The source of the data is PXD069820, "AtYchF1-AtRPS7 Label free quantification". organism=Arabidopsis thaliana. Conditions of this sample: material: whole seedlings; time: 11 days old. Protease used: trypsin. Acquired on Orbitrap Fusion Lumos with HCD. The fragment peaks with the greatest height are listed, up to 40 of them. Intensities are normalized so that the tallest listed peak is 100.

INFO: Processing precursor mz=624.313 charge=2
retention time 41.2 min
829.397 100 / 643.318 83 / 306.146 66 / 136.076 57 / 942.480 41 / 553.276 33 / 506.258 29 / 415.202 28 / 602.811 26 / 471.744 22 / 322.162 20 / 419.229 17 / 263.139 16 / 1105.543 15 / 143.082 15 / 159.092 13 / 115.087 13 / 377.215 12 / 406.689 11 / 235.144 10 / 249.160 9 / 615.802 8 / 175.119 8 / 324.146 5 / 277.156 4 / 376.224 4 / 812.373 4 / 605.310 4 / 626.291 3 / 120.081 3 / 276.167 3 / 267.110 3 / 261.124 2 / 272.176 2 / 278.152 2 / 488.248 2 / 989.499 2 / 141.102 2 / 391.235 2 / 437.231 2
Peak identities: 175.119 = y1 +R, 276.167 = y2 +T, 377.215 = y3 +T, 506.258 = y4 +E, 643.318 = y5 +H, 322.162 = y5++, 829.397 = y6 +W, 415.202 = y6++, 942.480 = y7 +L, 471.744 = y7++, 1105.543 = y8 +Y, 553.276 = y8++, 143.082 = b1 +[+43.0058]-V, 306.146 = b2 +Y, 419.229 = b3 +L, 605.310 = b4 +W, 488.248 = y4-H2O, 626.291 = y5-NH3, 812.373 = y6-NH3, 406.689 = y6-NH3++, 115.087 = a1, 278.152 = a2, 391.235 = a3, 615.802 = prec-NH3++, 249.160 = YL-CO internal, 267.110 = HE internal, 277.156 = YL internal, 324.146 = WH internal, 437.231 = LWH internal, 136.076 = Imm-Y, 159.092 = Imm-W
Top hit: [+43.0058]-VYLWHETTR - probable
Mods: carbamylation on the N-terminus
Chemical formula: C57H82N16O16
Monoisotopic mass: 1246.6095 Da
Bonds covered: 8 of 8
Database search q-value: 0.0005
From protein: Photosystem I iron-sulfur center (psaC, P62090)
Precursor neutral mass: 1246.611 Da
Stretches of unproven order: none